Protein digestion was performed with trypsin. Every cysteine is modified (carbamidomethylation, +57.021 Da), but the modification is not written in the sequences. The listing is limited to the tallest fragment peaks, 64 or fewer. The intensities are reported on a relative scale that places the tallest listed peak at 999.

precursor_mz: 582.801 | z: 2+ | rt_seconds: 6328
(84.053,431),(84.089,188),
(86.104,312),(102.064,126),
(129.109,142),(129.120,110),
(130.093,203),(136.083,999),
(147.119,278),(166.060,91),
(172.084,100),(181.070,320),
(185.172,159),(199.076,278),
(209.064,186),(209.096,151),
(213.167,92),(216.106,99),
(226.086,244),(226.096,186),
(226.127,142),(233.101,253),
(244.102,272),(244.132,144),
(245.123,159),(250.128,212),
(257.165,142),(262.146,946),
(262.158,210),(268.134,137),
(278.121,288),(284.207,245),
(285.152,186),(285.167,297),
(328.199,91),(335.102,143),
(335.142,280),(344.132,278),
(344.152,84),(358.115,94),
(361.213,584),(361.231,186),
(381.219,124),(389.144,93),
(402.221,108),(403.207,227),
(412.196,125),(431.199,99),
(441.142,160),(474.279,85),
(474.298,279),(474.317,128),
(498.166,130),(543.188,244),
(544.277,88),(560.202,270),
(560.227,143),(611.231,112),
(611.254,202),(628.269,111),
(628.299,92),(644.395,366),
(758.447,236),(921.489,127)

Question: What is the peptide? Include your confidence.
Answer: ENYNGLLVDK
How sure: 99%

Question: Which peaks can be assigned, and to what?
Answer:
262.146	y2
361.213	y3
474.298	y4
644.395	y6
758.447	y7
244.132	y2-H2O
226.086	b2-H2O
389.144	b3-H2O
560.202	b5-H2O

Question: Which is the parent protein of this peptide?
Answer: Cag pathogenicity island protein (HP0521, Q75X66, Helicobacter pylori), residues 487 to 496; number of other genes with the same peptide: 24.

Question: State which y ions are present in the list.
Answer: y2, y3, y4, y6 and y7.

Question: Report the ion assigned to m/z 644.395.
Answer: Ion y6 is the peak at m/z 644.395: the last 6 residues (GLLVDK), charge 1+.

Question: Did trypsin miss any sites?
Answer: There are none.